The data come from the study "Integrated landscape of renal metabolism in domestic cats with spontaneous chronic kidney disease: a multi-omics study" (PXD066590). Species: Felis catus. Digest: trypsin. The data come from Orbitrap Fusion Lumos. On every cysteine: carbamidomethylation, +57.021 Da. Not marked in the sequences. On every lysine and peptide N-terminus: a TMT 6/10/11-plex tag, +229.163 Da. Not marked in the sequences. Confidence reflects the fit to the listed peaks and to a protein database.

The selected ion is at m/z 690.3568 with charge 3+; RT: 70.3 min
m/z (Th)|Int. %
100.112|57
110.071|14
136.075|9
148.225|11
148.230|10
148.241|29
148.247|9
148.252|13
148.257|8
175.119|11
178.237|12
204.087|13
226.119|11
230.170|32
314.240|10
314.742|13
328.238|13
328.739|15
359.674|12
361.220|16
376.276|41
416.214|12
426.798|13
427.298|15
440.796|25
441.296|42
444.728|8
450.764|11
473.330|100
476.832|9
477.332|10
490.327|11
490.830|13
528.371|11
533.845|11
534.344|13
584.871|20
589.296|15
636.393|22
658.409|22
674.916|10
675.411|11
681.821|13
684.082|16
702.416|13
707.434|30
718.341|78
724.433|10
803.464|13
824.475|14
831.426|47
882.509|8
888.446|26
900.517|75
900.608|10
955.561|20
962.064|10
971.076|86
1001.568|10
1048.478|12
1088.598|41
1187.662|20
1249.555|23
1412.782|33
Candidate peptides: {"ACGAEIGCSNIAYPK": "99%"}
Mods: only the fixed ones; Formula: C83[13C]8H147N21[15N]2O27S2; Theoretical neutral mass: 2068.0487 Da; Precursor mass error: -0.1 ppm; Protein: Sodium/mannose cotransporter SLC5A10 (SPNS2, A0ABI7Y037); Protein's organism: Felis catus
Assigned peaks: 473.330 [y2+], 718.341 [b5+], 831.426 [b6+], 376.276 [y1+], 230.170 [intact tag], 707.434 [y4+], 888.446 [b7+], 1249.555 [b10+], 636.393 [y3+], 589.296 [b4+], 1048.478 [b8+], 136.075 [imm(Y)]